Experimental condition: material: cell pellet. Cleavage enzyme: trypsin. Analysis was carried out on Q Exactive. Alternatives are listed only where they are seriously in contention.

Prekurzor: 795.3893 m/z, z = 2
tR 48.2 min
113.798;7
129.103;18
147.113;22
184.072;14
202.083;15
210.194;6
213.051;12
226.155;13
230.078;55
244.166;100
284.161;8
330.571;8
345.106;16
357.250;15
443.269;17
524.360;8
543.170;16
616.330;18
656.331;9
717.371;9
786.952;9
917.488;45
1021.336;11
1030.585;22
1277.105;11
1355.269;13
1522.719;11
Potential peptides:
* NDDNTLSLTGSDLPK	0.99
Mods: none
Elemental formula: C65H108N18O28
Precursor error: +3.8 ppm
Intensity explained: 74%
Backbone bonds with an ion: 9 of 14
Neutral mass: 1588.764 Da
Peaks accounted for: y1-18 = 129.10, y1 = 147.11, a2 = 202.08, b2-17 = 213.05, y2-18 = 226.16, b2 = 230.08, y2 = 244.17, b3 = 345.11, y3 = 357.25, b5-17 = 543.17, y6 = 616.33, y7 = 717.37, y9 = 917.49, y10 = 1030.59